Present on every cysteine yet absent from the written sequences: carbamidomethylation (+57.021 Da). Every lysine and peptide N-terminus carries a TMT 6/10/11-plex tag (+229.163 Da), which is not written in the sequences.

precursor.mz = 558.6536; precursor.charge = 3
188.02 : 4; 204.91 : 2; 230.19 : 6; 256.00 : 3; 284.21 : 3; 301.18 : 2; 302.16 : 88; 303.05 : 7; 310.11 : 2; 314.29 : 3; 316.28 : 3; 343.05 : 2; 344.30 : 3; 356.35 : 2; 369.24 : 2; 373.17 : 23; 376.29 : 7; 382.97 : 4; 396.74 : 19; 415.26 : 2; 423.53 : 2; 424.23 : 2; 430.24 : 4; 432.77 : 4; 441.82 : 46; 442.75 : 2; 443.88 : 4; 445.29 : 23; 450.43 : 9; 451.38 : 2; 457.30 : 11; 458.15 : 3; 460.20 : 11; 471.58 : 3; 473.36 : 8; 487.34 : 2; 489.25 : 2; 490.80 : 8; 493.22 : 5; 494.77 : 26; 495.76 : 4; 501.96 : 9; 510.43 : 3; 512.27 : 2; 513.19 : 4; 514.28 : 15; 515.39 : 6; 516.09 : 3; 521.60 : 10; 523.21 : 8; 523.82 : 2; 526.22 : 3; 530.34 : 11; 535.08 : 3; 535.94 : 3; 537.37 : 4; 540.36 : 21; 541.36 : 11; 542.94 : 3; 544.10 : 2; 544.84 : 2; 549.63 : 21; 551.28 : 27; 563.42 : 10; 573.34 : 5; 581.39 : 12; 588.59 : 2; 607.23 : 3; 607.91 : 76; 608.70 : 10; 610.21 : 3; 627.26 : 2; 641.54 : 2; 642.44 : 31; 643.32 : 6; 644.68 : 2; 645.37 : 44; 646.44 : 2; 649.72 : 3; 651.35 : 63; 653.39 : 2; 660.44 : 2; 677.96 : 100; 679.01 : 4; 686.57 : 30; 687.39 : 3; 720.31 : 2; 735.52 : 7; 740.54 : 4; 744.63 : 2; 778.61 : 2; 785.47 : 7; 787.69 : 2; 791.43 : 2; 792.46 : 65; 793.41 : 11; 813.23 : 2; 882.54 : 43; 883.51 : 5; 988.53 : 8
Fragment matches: 302.16 y2, 373.17 y3, 460.20 y4, 573.34 y5, 785.47 y7, 882.54 y8, 430.24 b2, 645.37 b5, 792.46 b6, 396.74 b6^2+, 445.29 b7^2+, 988.53 b8, 494.77 b8^2+, 551.28 b9^2+, 607.91 b10^2+, 651.35 b11^2+, 642.44 b11-H2O^2+, 677.96 b12-H2O^2+, 473.36 a3, 686.57 y6 or b12^2+, 646.44 b5 iso1, 793.41 b6 iso1, 883.51 y8 iso1
Top candidate: VTASGFPVILSAPW
Match probability: 99%
Chemical formula: C78[13C]4H125N16[15N]O20; Monoisotopic mass: 1672.9391 Da; Bonds covered: 9 of 13; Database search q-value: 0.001; Protein: Beta-hexosaminidase subunit beta (HEXB, P07686); Residues: 436-449; Taxon: Homo sapiens; Measured neutral mass: 1672.939 Da; Termini: one end was not made by the enzyme

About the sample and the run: Sample: Homo sapiens. Peptides were produced with trypsin as the protease. Fragmentation: CID; instrument: Orbitrap Fusion Lumos. MS2 resolution: low (0.5 m/z tolerance).